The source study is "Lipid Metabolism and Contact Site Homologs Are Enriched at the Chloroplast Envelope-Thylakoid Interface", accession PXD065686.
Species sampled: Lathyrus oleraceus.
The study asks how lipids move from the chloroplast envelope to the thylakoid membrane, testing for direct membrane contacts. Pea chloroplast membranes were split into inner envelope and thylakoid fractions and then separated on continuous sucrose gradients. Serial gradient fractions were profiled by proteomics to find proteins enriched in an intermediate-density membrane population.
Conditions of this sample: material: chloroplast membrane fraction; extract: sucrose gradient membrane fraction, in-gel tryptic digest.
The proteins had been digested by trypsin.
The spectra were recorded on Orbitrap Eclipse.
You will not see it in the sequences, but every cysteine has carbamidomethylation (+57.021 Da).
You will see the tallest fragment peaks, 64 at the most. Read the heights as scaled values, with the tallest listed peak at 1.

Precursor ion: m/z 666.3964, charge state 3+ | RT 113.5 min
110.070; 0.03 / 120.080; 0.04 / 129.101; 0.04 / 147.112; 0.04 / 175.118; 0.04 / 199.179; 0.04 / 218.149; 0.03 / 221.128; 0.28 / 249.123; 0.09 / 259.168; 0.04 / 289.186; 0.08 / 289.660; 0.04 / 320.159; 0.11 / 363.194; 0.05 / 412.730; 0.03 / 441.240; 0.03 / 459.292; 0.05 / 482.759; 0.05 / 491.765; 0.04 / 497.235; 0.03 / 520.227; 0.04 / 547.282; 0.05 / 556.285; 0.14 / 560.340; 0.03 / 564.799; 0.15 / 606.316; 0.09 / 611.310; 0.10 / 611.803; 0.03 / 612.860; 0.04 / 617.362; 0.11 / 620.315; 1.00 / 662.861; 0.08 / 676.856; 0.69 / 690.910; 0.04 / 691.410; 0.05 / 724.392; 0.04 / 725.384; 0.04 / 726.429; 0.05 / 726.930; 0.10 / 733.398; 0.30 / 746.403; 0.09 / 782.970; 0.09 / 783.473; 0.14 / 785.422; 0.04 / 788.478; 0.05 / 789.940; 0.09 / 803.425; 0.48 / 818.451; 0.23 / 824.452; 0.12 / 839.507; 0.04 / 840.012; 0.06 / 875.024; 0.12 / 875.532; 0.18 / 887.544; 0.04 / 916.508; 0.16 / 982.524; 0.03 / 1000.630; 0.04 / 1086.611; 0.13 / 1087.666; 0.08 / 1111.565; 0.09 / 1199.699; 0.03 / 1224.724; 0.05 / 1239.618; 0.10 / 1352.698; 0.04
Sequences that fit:
1. TFAILAGVHSLVVCILKR (99%)
Elemental formula: C92H157N25O22S
Precursor mass error: +0.9 ppm
Neutral mass: 1996.167 Da
Annotation: y1+ 175.118, y6+ 788.478, y7+ 887.544, y8+ 1000.630, y9+ 1087.666, y10+ 1224.724, y10++ 612.860, y12++ 690.910, y13++ 726.429, y14++ 782.970, y15++ 839.507, y16++ 875.024, b2+ 249.123, b3+ 320.159, b6+ 617.362, a2+ 221.128, immonium H 110.070, immonium F 120.080, y12++ isotope 691.410, y14++ isotope 783.473, y15++ isotope 840.012, y16++ isotope 875.532
Likely interfering peptide: RLGHNFVGTEQILLGLIGEGTGIAAK (4+), giving y1+ 147.112, y2+ 218.149, y3+ 289.186, y5+ 459.292, y6+ 560.340, b6+ 725.384, y8+ 746.403, y9+ 803.425, b7+ 824.452, y10+ 916.508, b9+ 982.524, y12+ 1086.611, b10+ 1111.565, y13+ 1199.699, b11+ 1239.618, b12+ 1352.698